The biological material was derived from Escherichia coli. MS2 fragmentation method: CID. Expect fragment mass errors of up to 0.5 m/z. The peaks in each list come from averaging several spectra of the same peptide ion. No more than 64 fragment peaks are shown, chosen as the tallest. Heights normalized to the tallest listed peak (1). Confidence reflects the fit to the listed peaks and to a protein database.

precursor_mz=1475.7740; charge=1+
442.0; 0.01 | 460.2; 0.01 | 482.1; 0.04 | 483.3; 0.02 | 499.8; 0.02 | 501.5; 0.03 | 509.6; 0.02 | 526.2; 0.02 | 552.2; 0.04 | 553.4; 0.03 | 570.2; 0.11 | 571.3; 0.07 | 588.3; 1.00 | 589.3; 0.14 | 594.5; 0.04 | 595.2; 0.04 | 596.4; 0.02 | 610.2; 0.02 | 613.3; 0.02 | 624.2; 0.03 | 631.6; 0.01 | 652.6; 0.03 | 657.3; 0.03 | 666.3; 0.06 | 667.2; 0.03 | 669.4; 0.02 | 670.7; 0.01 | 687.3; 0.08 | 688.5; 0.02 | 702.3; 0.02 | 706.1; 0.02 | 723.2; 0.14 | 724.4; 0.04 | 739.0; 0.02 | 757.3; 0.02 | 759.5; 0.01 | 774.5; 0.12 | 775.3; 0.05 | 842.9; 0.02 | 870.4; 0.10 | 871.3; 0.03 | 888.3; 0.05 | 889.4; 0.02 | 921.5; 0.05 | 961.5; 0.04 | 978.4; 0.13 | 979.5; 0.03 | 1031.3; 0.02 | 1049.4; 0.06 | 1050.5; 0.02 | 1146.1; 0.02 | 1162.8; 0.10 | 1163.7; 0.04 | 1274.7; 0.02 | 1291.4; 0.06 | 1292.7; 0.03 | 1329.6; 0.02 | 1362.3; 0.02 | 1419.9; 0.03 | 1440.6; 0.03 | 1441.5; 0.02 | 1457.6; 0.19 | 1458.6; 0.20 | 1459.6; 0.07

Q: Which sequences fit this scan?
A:
#1 IAELAGFSVPENTK	firm, 99%

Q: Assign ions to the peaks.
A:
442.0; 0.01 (?) | 460.2; 0.01 (?) | 482.1; 0.04 (?) | 483.3; 0.02 (?) | 499.8; 0.02 (?) | 501.5; 0.03 (?) | 509.6; 0.02 (?) | 526.2; 0.02 (?) | 552.2; 0.04 (?) | 553.4; 0.03 (?) | 570.2; 0.11 (y(5)-H2O) | 571.3; 0.07 (?) | 588.3; 1.00 (y(5)) | 589.3; 0.14 (y(5) 13C) | 594.5; 0.04 (?) | 595.2; 0.04 (?) | 596.4; 0.02 (?) | 610.2; 0.02 (?) | 613.3; 0.02 (?) | 624.2; 0.03 (?) | 631.6; 0.01 (?) | 652.6; 0.03 (?) | 657.3; 0.03 (?) | 666.3; 0.06 (?) | 667.2; 0.03 (?) | 669.4; 0.02 (?) | 670.7; 0.01 (?) | 687.3; 0.08 (y(6)) | 688.5; 0.02 (?) | 702.3; 0.02 (?) | 706.1; 0.02 (?) | 723.2; 0.14 (?) | 724.4; 0.04 (?) | 739.0; 0.02 (?) | 757.3; 0.02 (?) | 759.5; 0.01 (?) | 774.5; 0.12 (y(7)) | 775.3; 0.05 (?) | 842.9; 0.02 (?) | 870.4; 0.10 (b(9)-H2O) | 871.3; 0.03 (b(9)-H2O 13C) | 888.3; 0.05 (?) | 889.4; 0.02 (?) | 921.5; 0.05 (?) | 961.5; 0.04 (?) | 978.4; 0.13 (y(9)) | 979.5; 0.03 (y(9) 13C) | 1031.3; 0.02 (?) | 1049.4; 0.06 (?) | 1050.5; 0.02 (?) | 1146.1; 0.02 (?) | 1162.8; 0.10 (?) | 1163.7; 0.04 (?) | 1274.7; 0.02 (?) | 1291.4; 0.06 (?) | 1292.7; 0.03 (?) | 1329.6; 0.02 (?) | 1362.3; 0.02 (?) | 1419.9; 0.03 (?) | 1440.6; 0.03 (?) | 1441.5; 0.02 (?) | 1457.6; 0.19 (prec-H2O) | 1458.6; 0.20 (prec-NH3) | 1459.6; 0.07 (?)